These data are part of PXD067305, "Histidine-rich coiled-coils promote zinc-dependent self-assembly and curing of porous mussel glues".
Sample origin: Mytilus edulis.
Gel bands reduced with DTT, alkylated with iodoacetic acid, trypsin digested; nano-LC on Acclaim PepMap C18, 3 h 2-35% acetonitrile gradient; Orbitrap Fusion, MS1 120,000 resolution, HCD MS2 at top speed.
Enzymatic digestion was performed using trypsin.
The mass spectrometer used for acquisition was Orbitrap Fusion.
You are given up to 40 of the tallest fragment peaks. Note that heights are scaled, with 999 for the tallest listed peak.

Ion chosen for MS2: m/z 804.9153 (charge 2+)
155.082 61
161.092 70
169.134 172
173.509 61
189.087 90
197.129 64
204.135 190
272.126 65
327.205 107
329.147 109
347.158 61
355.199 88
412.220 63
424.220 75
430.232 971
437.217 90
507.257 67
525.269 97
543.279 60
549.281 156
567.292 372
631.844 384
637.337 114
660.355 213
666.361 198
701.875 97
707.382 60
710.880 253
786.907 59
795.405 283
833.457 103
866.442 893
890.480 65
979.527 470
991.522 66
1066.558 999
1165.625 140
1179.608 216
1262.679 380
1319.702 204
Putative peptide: TSTGPVSIAEVHPEGK
Assignment confidence: 99%
Close rivals: nothing close
Mass error: +0.3 ppm | Matched intensity: 91% | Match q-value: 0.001 | From protein: Uncharacterized protein (MEDL_48358, A0A8S3TQ41) | Residues: 1207-1222 | Organism: Mytilus edulis | Measured neutral mass: 1607.816 Da | Order taken from the database: T1-S2, P13-E14, G15-K16
Ion assignments:
155.082 61 internal-GP
161.092 70 a2
169.134 172 internal-PV-CO
173.509 61 ?
189.087 90 b2
197.129 64 internal-PV
204.135 190 y2
272.126 65 b3-H2O
327.205 107 ?
329.147 109 b4-H2O
347.158 61 b4
355.199 88 internal-TGPV
412.220 63 y4-H2O
424.220 75 ?
430.232 971 y4
437.217 90 internal-AEVH
507.257 67 ?
525.269 97 b6-H2O
543.279 60 b6
549.281 156 y5-H2O
567.292 372 y5
631.844 384 y12^2+
637.337 114 ?
660.355 213 y13^2+
666.361 198 y6
701.875 97 y14-H2O^2+
707.382 60 ?
710.880 253 y14^2+
786.907 59 ?
795.405 283 y7
833.457 103 ?
866.442 893 y8
890.480 65 ?
979.527 470 y9
991.522 66 ?
1066.558 999 y10
1165.625 140 y11
1179.608 216 b12
1262.679 380 y12
1319.702 204 y13